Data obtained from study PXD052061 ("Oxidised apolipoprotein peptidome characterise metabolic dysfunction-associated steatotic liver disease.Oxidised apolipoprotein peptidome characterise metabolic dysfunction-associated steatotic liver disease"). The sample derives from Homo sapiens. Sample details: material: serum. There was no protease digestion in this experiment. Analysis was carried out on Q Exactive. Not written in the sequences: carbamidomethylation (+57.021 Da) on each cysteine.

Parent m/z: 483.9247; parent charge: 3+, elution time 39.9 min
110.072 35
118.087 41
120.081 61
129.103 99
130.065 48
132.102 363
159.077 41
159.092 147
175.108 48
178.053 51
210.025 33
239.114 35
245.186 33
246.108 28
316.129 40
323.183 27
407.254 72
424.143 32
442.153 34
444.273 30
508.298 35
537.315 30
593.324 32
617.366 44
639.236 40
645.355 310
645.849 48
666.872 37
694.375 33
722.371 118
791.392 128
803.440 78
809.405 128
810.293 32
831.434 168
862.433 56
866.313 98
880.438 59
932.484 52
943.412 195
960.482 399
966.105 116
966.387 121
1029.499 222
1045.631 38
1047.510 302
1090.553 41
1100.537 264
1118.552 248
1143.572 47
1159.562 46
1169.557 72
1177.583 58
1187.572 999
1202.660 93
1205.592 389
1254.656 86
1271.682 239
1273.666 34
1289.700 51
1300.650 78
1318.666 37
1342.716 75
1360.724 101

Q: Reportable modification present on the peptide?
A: Modifications to report: none.

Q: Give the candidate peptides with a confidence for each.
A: THRIHWESASLL
Conf.: 99%
Also possible: nothing close

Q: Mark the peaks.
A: {"y1+": 132.10, "y2+": 245.19, "b2+": 239.11, "b4+": 508.30, "b5+": 645.36, "b5++": 323.18, "b6+": 831.43, "b7+": 960.48, "b8+": 1047.51, "b9+": 1118.55, "b10+": 1205.59, "b11+": 1318.67, "b8-H2O+": 1029.50, "b9-H2O+": 1100.54, "b10-H2O+": 1187.57, "b11-H2O+": 1300.65, "a5+": 617.37, "a6+": 803.44, "a7+": 932.48, "a9+": 1090.55, "a10+": 1177.58, "internal SA": 159.08, "internal SAS": 246.11, "internal WE": 316.13, "internal HRI": 407.25, "immonium H": 110.07, "immonium W": 159.09}

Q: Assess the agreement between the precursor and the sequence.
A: The computed m/z is 483.9248; the error is therefore -0.1 ppm.

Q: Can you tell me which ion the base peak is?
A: At m/z 1187.572: b10-H2O+, corresponding to the first 10 residues (THRIHWESAS), charge 1+ after loss of water.

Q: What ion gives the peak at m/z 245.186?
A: The ion y2+ accounts for m/z 245.186: the last 2 residues (LL), charge 1+.

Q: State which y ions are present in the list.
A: y1 and y2.